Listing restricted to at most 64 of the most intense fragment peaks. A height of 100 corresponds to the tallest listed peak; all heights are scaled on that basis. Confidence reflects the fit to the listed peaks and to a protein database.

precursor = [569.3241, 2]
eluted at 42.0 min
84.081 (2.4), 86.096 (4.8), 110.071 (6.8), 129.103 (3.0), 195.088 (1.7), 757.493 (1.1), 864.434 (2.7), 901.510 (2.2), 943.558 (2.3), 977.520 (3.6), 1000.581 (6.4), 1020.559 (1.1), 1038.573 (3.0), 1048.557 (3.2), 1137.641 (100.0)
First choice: HGADELLKRV (prob. 90%)
PTMs: none
Calculated mass: 1136.6302 Da
Explained intensity: 88%
Cleavages seen: 4 of 9
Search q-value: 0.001
Protein: Actin-related protein 2/3 complex subunit 2 (ARPC2, O15144)
Residues: 70-79
Taxon: Homo sapiens
Neutral mass: 1136.634 Da
Assignments: 84.081 imm K-NH3; 86.096 imm L/I; 110.071 imm H; 195.088 b2; 757.493 y6; 943.558 y8; 1000.581 y9; 1020.559 b9; 1137.641 precursor

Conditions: The sample analysed here came from Homo sapiens. Conditions of this sample: run type: fraction series; strain: SK-N-MC expressing HLA-A*02:01; material: cells; health: Ewing sarcoma; treatment: untreated; extract: HLA class I peptides (bb7.2 immunoprecipitation); fraction: 8. Keep in mind that nobody digested this sample with a protease before measuring it. Acquired on Orbitrap Fusion.